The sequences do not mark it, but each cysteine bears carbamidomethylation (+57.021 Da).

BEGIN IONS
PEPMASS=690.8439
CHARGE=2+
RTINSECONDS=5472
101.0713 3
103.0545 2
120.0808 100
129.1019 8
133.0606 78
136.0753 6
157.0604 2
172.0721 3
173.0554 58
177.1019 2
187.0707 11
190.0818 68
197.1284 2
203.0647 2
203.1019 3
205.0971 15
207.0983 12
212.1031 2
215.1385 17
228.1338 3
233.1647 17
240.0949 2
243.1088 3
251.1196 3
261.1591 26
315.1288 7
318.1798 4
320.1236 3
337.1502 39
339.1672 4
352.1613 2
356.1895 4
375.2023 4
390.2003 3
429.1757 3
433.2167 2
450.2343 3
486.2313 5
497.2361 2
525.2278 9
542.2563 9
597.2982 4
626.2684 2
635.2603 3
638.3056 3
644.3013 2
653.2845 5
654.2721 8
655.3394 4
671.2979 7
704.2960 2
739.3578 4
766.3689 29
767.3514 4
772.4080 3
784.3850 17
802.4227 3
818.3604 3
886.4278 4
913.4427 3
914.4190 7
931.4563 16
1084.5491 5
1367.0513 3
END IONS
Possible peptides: {"EIGEQNIFLFGN": "secure"}
Mods: none
Calculated monoisotopic mass: 1379.6721 Da
Matched intensity: 82%
Bond coverage: 6 of 11
Source protein: Alpha-1,4 glucan phosphorylase (SMACR_09126, A0A8S8ZGG3)
Location: 757-768
Organism: Sordaria macrospora
Precursor neutral mass: 1379.673 Da
Cleavage: one end was not made by the enzyme
Order not fixed by the main ion series: E1-N6
Peak assignments:
- imm(F), 120.0808
- y1, 133.0606
- y2, 190.0818
- y2-NH3, 173.0554
- y3, 337.1502
- b7-H2O, 766.3689
- internal IF, 261.1591
- internal IF-CO, 233.1647
- b7, 784.3850
- a2, 215.1385
- b8, 931.4563
- internal FG, 205.0971
- internal GE, 187.0707
- b6-NH3, 654.2721
- b8-NH3, 914.4190
- b6, 671.2979
- internal GEQ, 315.1288
- b6-H2O, 653.2845
- b7-NH3, 767.3514
- internal LFG, 318.1798
- y5, 597.2982
- internal QNI, 356.1895
- internal NIF, 375.2023
- y3-NH3, 320.1236
- internal NI, 228.1338
- internal GEQN, 429.1757
- y4, 450.2343
- b8-H2O, 913.4427
- internal QN, 243.1088
- imm(Q), 101.0713
- y2-H2O, 172.0721
- internal FG-CO, 177.1019

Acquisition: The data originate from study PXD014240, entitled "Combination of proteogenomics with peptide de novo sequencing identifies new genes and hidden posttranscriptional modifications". The biological source of the sample is Sordaria macrospora. Conditions of this sample: strain: R19027 (wild type); genotype: wild type; genome: PRJNA391581; material: mycelium; time: 7 days; medium: BMM liquid medium; method: trypsin digestion, pH 8. Enzyme: trypsin.